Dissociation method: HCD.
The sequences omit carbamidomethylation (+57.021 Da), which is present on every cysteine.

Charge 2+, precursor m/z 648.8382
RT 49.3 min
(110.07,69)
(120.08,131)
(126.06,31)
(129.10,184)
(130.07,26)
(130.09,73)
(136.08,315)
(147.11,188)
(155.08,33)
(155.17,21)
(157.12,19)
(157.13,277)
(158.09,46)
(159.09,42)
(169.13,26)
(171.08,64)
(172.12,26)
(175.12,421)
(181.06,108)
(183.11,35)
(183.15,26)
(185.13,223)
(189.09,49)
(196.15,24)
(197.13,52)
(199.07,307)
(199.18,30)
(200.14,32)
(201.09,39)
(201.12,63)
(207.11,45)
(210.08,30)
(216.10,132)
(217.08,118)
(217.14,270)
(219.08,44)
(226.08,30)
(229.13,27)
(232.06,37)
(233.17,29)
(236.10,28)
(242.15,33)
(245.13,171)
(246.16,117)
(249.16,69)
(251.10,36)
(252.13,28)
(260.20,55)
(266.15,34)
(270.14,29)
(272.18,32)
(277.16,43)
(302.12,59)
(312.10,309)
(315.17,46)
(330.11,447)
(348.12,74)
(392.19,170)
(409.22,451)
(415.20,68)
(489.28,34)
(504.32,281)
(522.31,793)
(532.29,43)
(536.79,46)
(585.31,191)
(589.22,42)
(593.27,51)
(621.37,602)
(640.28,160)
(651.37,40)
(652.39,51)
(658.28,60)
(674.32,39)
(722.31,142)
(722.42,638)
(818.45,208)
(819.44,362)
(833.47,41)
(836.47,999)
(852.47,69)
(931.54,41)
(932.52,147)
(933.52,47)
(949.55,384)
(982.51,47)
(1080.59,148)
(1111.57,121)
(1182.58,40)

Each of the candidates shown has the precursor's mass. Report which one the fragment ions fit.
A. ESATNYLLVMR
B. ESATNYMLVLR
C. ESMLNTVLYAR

C fits best. b and y ions with a match: 3 for A, 3 for B and 11 for C.

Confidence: very strong, 99%
Peak identities:
- 136.08: imm Y
- 158.09: y1-NH3
- 175.12: y1
- 183.11: int(TV-H2O)
- 189.09: a2
- 199.07: b2-H2O
- 201.12: int(TV)
- 216.10: int(NT)
- 217.08: b2
- 219.08: int(SM)
- 229.13: y2-NH3
- 246.16: y2
- 249.16: int(LY-CO)
- 277.16: int(LY)
- 315.17: int(NTV)
- 330.11: b3-H2O
- 348.12: b3
- 409.22: y3
- 522.31: y4
- 532.29: y9-NH3^2
- 621.37: y5
- 722.42: y6
- 818.45: y7-H2O
- 819.44: y7-NH3
- 836.47: y7
- 931.54: y8-H2O
- 932.52: y8-NH3
- 949.55: y8
- 1080.59: y9